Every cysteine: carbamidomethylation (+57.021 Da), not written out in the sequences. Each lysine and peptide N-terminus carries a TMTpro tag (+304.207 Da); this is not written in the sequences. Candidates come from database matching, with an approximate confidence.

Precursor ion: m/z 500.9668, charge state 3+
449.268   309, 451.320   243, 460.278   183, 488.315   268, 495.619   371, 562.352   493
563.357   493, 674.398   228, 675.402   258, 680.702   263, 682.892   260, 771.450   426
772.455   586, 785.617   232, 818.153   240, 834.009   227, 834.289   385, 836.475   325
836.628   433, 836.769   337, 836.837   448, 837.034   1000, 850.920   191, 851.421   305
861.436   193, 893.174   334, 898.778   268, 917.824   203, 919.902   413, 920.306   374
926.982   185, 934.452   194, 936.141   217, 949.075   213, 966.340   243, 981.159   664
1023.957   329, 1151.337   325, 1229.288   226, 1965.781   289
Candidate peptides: {"SGLPAPWISLR": "fairly confident"}
PTMs: only the fixed ones
Chemical formula: C64[13C]7H114N16[15N]2O17
Calculated mass: 1499.8785 Da
Error: +0.1 ppm
Bond coverage: 5 of 10
Protein match: IgG receptor FcRn large subunit p51 (FCGRT, P55899)
Location: 326-336
Measured neutral mass: 1499.879 Da
Order not fixed by the main ion series: S1-G2, P4-A5, I8-R11
Peak identities: 488.315 is y4 | 674.398 is y5 | 771.450 is y6 | 449.268 is b2 | 562.352 is b3

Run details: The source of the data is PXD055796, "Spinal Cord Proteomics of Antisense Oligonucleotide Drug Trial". The sample originates from Homo sapiens. The sample: run type: fraction series; material: spinal cord tissue; extract: high-pH reversed-phase peptide fraction; fraction: 28. Proteins were cut into peptides with trypsin. Fragmentation by HCD; spectra measured on Orbitrap Astral.